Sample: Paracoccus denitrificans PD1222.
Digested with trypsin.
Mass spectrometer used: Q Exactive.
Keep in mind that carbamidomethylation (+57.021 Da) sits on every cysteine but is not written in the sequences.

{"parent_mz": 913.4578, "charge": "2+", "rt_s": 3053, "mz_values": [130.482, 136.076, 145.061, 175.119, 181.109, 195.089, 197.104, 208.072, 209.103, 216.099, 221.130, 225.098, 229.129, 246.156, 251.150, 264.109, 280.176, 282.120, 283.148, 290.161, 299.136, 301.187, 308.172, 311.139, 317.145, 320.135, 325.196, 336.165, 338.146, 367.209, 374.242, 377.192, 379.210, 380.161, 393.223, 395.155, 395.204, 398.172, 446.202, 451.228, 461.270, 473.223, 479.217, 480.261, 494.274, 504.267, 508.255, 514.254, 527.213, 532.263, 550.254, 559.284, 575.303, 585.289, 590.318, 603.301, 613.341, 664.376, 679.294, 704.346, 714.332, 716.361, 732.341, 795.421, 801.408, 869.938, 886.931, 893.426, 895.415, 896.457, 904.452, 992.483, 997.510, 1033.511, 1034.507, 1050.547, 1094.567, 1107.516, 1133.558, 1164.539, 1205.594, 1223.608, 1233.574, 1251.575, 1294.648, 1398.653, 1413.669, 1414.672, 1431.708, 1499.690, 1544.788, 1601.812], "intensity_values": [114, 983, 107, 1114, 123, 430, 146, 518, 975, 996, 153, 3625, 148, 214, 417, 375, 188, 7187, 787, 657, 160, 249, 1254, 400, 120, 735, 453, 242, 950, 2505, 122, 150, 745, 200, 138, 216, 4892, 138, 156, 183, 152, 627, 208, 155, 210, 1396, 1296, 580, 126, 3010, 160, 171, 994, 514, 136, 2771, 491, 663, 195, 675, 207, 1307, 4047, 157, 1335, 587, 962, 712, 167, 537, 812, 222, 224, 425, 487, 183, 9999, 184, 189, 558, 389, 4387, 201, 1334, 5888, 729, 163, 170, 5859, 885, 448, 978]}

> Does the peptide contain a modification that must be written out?
None.

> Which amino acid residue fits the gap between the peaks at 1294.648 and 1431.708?
Observed difference: 137.060. Matching residue: histidine (H). Residue mass: 137.059.

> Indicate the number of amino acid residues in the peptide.
It has 17 residues.

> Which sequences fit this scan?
{"SHGIHAEPTTMGLTFAR": "99%"}

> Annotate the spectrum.
1094.57 y10, 282.12 b3, 1294.65 y12, 1431.71 y13, 395.20 b4, 1223.61 y11, 732.34 b7, 225.10 b2, 532.26 b5, 603.30 b6, 367.21 a4, 504.27 a5, 801.41 y15(2+), 716.36 y13(2+), 308.17 HGI internal, 175.12 y1, 575.30 a6, 1601.81 y15, 209.10 HA internal, 338.15 HAE internal, 904.45 parent-18(2+), 379.21 GIHA internal, 320.14 HAE-18 internal, 704.35 a7, 664.38 y6, 869.94 y16(2+), 514.25 b5-18, 585.29 b6-18, 1544.79 y14, 195.09 HG internal, 251.15 IH internal, 1205.59 y11-18, 264.11 b3-18, 997.51 y9, 246.16 y2, 494.27 y4, 714.33 b7-18, 451.23 IHAE internal, 1414.67 y13-17, 795.42 y7, 377.19 b4-18, 229.13 y2-17, 197.10 a2, 393.22 y3, 181.11 HA-28 internal
Likely interfering peptide: SGAITFSGDVSSEEGGTVK, 2+, precursor 914.43. Ions: 145.06 b2, 216.10 b3, 461.27 y5, 590.32 y6, 893.43 y9, 1107.52 y11, 1164.54 y12, 1251.58 y13, 1499.69 y15